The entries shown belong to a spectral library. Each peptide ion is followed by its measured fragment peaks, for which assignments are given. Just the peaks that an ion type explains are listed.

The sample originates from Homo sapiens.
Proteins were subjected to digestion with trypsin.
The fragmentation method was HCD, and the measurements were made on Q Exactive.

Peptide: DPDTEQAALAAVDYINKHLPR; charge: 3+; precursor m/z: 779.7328
110.071	20	immonium H
136.075	51	immonium Y
175.118	24	y1
185.091	94	a2
185.127	20	internal AL
213.086	100	b2
217.081	17	internal DT
256.165	25	internal AAL
271.138	12	internal QAA
272.171	74	y2
296.124	15	internal PDT-H2O
310.102	24	b3-H2O
314.134	20	internal PDT
327.201	16	internal AALA
328.112	88	b3
385.255	38	y3
401.163	15	a4
411.149	38	b4-H2O
429.158	39	b4
520.801	20	y8^2
522.313	46	y4
540.191	29	b5-H2O
558.202	24	b5
578.311	13	y9^2
627.849	14	y10^2
650.411	15	y5
663.369	19	y11^2
686.255	16	b6
698.886	35	y12^2
741.390	15	y20^3
755.428	29	y13^2
757.290	12	b7
764.453	33	y6
790.946	49	y14^2
826.466	55	y15^2
877.540	20	y7
881.981	29	y16-NH3^2
890.494	46	y16^2
955.016	32	y17^2
1005.536	24	y18^2
1040.597	34	y8
1063.053	19	y19^2
1155.621	58	y9
1254.691	32	y10
1325.728	32	y11
1396.766	30	y12
Confidence: 0.99